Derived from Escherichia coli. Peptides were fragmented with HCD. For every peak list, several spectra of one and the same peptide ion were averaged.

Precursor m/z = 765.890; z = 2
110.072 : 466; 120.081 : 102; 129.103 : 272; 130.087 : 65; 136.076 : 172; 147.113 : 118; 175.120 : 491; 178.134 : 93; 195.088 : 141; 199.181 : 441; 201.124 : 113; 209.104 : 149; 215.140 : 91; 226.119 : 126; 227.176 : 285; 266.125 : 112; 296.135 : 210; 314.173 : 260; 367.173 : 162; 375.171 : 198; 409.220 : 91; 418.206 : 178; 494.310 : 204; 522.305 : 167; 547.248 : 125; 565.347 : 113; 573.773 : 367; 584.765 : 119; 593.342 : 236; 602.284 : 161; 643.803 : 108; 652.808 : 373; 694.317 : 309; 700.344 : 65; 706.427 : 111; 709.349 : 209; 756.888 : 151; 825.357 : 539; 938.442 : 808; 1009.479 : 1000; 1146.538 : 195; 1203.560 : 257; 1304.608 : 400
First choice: ILTGHALMFEQDR
Probability: 0.99
Runners-up: none close
PTMs: none | Chemical formula: C67H107N19O20S | Theoretical neutral mass: 1529.7660 Da | Matched intensity: 85% | Protein: Nucleoid occlusion factor SlmA (slmA, P0C093) | Protein positions: 108-120 | Order not fixed by the main ion series: Q11-D12
Fragment ions: 110.07 H immonium, 120.08 F immonium, 175.12 y1, 195.09 GH internal, 199.18 a2, 209.10 HA internal, 215.14 LT internal, 227.18 b2, 266.13 GHA internal, 296.14 TGH internal, 367.17 TGHA internal, 409.22 LTGH internal, 418.21 y3, 494.31 a5, 522.31 b5, 547.25 y4, 565.35 a6, 573.77 y9(2+), 593.34 b6, 602.28 y10(2+), 643.80 y11-H2O(2+), 652.81 y11(2+), 694.32 y5, 700.34 y12-H2O(2+), 706.43 b7, 709.35 y12(2+), 756.89 prec-H2O(2+), 825.36 y6, 938.44 y7, 1009.48 y8, 1146.54 y9, 1203.56 y10, 1304.61 y11